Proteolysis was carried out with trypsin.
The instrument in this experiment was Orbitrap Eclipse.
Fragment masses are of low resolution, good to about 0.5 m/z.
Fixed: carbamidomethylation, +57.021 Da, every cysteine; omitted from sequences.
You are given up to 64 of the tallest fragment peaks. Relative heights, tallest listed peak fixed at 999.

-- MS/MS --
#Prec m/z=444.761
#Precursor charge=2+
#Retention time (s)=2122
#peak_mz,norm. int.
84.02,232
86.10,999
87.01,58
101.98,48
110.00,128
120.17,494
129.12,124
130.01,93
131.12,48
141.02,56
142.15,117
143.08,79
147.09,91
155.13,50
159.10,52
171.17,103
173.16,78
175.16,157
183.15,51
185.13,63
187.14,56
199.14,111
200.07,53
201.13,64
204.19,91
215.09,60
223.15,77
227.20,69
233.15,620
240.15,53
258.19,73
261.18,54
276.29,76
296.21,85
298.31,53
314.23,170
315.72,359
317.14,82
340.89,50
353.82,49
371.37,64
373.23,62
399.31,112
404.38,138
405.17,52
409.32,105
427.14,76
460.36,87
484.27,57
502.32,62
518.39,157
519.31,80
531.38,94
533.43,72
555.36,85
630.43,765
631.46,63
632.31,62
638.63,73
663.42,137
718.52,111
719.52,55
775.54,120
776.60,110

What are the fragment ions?
y1 +R 175.16
y2 +T 276.29
y4 +LE 518.39
y6 +SL 718.52
y7 +G 775.54
b2 +LG 171.17
b4 +SL 371.37
b3-H2O 240.15
y6 isotope 719.52

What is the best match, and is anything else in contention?
LGSLLETR (prob. 99%)

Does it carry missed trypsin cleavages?
No site was missed.

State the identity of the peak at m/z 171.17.
The peak at m/z 171.17 is assigned to b2, which represents the first 2 residues (LG), charge 1+.

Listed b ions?
b2 and b4.

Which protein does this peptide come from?
WDR8 protein isoform 3 family protein (TGME49_216980, S8EX01), residues 401 to 408.